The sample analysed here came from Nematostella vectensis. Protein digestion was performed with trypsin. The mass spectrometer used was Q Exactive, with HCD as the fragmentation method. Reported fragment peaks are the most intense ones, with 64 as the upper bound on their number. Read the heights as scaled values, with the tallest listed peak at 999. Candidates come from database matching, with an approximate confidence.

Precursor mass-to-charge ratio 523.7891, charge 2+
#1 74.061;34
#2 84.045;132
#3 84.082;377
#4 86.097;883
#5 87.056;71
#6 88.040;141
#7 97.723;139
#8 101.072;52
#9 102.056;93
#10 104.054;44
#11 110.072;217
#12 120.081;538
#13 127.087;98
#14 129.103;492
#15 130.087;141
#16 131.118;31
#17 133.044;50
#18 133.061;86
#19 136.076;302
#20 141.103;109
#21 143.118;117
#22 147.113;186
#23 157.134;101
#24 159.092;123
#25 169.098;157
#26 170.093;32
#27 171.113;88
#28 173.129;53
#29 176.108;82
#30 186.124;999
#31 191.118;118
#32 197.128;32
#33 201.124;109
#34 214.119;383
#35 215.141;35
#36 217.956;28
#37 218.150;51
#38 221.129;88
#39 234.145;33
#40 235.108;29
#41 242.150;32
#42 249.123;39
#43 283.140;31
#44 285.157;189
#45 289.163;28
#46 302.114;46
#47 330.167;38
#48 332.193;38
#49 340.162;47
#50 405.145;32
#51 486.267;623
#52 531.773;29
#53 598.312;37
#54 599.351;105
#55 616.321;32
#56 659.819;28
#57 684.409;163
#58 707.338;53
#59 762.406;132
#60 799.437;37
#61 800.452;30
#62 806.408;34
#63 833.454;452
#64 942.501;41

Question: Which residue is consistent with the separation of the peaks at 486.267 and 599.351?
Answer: They sit 113.084 apart, and that matches leucine or isoleucine (L/I) (residue mass 113.084).

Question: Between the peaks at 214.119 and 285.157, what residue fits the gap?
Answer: The gap is 71.038, which matches alanine (A), residue mass 71.037.

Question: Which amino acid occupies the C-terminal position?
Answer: K (lysine).

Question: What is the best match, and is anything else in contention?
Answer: NVAYLPGGQK (very strong)

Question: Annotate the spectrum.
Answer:
a2: 186.124
immonium L/I: 86.097
y5: 486.267
y1-H2O: 129.103
y8: 833.454
b2: 214.119
immonium K-NH3: 84.082
immonium Y: 136.076
b3: 285.157
y1: 147.113
y1-NH3: 130.087
immonium Q-NH3: 84.045
VA-CO internal: 143.118
y6: 599.351
VA internal: 171.113
a1: 87.056
immonium Q: 101.072
PGGQ internal: 340.162
y3: 332.193
AY internal: 235.108